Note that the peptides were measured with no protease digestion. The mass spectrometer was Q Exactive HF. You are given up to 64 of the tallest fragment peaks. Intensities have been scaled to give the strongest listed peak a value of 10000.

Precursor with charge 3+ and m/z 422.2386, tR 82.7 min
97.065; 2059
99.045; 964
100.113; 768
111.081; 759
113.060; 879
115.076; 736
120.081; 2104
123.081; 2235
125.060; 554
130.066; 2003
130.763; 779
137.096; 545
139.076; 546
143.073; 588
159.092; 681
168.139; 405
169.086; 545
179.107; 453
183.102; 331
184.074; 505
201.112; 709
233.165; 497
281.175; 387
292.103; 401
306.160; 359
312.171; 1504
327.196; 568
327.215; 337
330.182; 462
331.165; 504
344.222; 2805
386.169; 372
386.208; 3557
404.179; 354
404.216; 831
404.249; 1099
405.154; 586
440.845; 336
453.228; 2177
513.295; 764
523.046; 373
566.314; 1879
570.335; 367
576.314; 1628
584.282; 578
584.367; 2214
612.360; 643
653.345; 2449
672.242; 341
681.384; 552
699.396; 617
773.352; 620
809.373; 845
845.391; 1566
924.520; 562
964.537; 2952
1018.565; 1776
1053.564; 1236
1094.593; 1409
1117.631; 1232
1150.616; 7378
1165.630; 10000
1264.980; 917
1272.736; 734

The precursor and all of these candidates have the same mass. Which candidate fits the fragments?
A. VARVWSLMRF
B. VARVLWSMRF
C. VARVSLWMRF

Choice A (VARVWSLMRF).

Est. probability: 99%
Annotated peaks: F immonium 120.081, W immonium 159.092, b3 327.215, y3 453.228, internal-ARVW 513.295, y4 566.314, a5 584.367, b5 612.360, y5 653.345, b6-H2O 681.384, b6 699.396, y8 1094.593, y9 1165.630